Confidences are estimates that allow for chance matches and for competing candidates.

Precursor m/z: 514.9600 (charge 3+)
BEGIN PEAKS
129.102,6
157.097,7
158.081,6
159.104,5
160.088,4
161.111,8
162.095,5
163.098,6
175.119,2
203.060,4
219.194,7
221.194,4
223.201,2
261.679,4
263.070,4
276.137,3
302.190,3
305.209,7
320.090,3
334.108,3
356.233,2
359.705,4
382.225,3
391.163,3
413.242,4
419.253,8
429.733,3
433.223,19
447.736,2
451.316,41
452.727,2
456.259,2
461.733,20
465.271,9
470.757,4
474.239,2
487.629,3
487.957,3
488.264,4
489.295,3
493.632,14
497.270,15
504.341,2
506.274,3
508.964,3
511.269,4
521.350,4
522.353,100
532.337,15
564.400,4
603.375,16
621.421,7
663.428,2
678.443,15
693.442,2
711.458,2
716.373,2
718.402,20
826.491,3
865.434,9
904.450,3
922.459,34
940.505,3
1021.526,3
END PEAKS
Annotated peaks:
129.102	internal GV-CO
157.097	internal GV
261.679	y2(2+)
263.070	internal DM[Oxidation]
305.209	whole tag
320.090	internal DM[Oxidation]G
334.108	internal ADM[Oxidation]
413.242	y5(2+)
419.253	b1
451.316	y1
470.757	y6(2+)
493.632	precursor-CH4SO(3+)
497.270	y7-H2O(2+)
504.341	a2
506.274	y7(2+)
522.353	y2
532.337	b2
603.375	b3
621.421	y3
678.443	y4
718.402	b4
865.434	b5
904.450	b6-H2O
922.459	b6
940.505	y6
1021.526	b7
Suggested sequence: [iTRAQ8plex]-NLADM[Oxidation]GVAK[iTRAQ8plex] - 0.99
Theoretical neutral mass: 1541.8697 Da
Error: -7.5 ppm
Explained intensity: 67%
Bonds covered: 8 of 8
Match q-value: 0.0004
Protein's organism: Phaeodactylum tricornutum
Residues whose order the peaks leave open: none

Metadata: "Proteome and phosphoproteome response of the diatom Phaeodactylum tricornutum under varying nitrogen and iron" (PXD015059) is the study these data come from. The sample material stems from Phaeodactylum tricornutum. Sample conditions: material: cells. Proteins were proteolysed with trypsin. The data come from LTQ Orbitrap Velos.